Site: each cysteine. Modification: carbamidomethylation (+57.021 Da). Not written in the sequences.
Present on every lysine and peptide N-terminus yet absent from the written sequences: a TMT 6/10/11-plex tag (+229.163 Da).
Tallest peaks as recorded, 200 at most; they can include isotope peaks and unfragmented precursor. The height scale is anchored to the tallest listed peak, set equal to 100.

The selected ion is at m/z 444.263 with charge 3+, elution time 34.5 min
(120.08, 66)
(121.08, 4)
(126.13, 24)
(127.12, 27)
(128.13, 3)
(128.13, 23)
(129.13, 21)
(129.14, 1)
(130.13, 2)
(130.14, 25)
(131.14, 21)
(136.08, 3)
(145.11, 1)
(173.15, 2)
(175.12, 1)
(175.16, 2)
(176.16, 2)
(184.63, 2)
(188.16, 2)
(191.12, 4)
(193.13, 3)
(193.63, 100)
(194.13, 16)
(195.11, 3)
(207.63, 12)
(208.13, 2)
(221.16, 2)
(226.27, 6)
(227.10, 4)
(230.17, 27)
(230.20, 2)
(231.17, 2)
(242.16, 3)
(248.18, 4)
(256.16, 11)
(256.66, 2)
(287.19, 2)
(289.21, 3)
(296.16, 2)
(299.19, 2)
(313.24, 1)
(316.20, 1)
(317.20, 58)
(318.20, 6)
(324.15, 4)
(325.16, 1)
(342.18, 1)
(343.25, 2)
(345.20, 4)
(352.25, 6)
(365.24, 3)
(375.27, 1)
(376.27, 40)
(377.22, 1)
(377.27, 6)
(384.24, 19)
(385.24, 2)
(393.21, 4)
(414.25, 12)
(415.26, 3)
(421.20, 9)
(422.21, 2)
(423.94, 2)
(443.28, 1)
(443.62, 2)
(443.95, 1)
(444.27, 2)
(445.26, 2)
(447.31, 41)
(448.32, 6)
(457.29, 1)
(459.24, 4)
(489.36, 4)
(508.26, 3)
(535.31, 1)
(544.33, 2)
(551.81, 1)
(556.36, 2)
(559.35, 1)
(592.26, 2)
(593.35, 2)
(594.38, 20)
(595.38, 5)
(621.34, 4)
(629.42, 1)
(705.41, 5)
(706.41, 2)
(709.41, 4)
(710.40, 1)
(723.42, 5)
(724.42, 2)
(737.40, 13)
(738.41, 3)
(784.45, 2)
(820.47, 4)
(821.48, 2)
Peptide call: SPPPEFAK (99%)
Elemental formula: C57[13C]8H101N11[15N]2O16
Calculated mass: 1329.7698 Da
Matched intensity: 64%
Bonds covered: 7 of 7
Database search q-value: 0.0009
From protein: Importin subunit alpha-5 (KPNA1, P52294)
Position in protein: 244-251
Peaks accounted for: 376.27: y1+; 447.31: y2+; 594.38: y3+; 723.42: y4+; 820.47: y5+; 317.20: b1+; 414.25: b2+; 737.40: b5+; 705.41: y4-H2O+; 289.21: a1+; 709.41: a5+; 195.11: int PP; 227.10: int PE; 324.15: int PPE; 421.20: int PPPE; 120.08: imm F; 230.17: cleaved tag; 126.13: reporter ion; 127.12: reporter ion; 128.13: reporter ion; 128.13: reporter ion; 129.13: reporter ion; 129.14: reporter ion; 130.13: reporter ion; 130.14: reporter ion; 131.14: reporter ion; 121.08: imm F isotope; 231.17: cleaved tag isotope; 318.20: b1+ isotope; 415.26: b2+ isotope; 448.32: y2+ isotope; 595.38: y3+ isotope; 706.41: y4-H2O+ isotope; 710.40: a5+ isotope; 724.42: y4+ isotope; 738.41: b5+ isotope; 821.48: y5+ isotope

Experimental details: The origin of the sample is Homo sapiens. Recorded for this sample: strain: SaOS-2; material: osteosarcoma cells; tmt mix: MST4 overexpression and empty vector control, three replicates each. The protein sample was treated with trypsin for digestion. Spectra were recorded on Orbitrap Fusion using HCD fragmentation.